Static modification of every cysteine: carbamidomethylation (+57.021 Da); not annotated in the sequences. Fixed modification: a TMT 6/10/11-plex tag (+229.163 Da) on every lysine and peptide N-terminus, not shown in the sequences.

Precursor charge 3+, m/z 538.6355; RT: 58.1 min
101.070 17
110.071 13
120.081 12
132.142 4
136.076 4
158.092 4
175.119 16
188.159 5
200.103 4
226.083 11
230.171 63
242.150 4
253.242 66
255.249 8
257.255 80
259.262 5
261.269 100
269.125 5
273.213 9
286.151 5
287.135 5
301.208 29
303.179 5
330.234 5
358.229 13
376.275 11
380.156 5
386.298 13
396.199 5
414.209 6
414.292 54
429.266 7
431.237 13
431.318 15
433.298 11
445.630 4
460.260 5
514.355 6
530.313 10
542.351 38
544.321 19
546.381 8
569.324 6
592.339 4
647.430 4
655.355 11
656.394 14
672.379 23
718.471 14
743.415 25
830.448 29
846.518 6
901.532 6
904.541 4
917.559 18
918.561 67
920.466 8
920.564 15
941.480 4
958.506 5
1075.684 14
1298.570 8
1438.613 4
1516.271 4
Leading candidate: AIQNQSAQLQQR, 99%
Monoisotopic mass: 1612.8848 Da
Intensity explained: 41%
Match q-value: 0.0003
Protein match: Dystonin (MGAL_10B005240, A0A8B6H9N8)
Organism: Mytilus galloprovincialis
Measured neutral mass: 1612.885 Da
Peak labels:
whole tag 230.171
b2 414.292
b3 542.351
y7 830.448
b1 301.208
y6 743.415
y5 672.379
y4 544.321
imm(Q) 101.070
y1 175.119
b4 656.394
a2 386.298
y3 431.237
y5-NH3 655.355
a1 273.213
a3 514.355
y3-NH3 414.209
y2 303.179
y2-NH3 286.151
int QSA-H2O 269.125
int QSA 287.135
y8 958.506
y8-NH3 941.480
y1-NH3 158.092

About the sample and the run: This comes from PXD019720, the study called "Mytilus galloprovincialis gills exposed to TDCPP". Sample species: Mytilus galloprovincialis. Recorded for this sample: run type: fraction series; material: gills; mixed conditions: control, solvent control (acetone) and TDCPP 10 µg/L at 7 and 28 days; extract: high pH reversed-phase peptide fraction; fraction: fraction 5. Digestion of the proteins employed trypsin. MS/MS acquired on LTQ Orbitrap Elite.